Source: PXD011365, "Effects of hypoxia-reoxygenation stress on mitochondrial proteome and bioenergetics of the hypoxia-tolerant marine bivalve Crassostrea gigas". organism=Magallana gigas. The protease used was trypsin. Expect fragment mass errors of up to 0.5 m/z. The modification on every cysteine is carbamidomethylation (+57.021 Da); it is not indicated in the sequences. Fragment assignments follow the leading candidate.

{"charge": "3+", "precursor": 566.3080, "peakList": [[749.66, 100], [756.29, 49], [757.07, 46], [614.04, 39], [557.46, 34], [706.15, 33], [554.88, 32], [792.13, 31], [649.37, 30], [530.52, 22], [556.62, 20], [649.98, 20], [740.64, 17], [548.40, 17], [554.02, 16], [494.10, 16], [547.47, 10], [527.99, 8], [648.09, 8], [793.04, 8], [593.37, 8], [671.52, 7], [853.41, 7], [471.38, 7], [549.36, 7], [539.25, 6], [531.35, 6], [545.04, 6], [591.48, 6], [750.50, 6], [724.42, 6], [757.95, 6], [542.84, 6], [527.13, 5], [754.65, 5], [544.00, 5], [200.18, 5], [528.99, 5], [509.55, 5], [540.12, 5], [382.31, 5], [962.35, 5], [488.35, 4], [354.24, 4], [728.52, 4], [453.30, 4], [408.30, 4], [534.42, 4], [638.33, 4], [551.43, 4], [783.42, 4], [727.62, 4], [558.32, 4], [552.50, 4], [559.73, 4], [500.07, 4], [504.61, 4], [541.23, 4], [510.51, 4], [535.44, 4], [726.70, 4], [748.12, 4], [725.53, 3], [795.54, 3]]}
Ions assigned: y4 488.35, y11^2+ 614.04, y12^2+ 649.37, y13^2+ 706.15, y14^2+ 749.66, b2 200.18, y7-H2O 783.42, y14-H2O^2+ 740.64, y14-H2O^3+ 494.10
Candidate sequences:
* AQSLAGDRPANQTVIR (very likely)
Elemental formula: C70H121N25O24; Mass error: +0.3 ppm; Matched intensity: 32%; Bond coverage: 5 of 15; Residues whose order the peaks leave open: A1-Q2, G6-Q12, T13-R16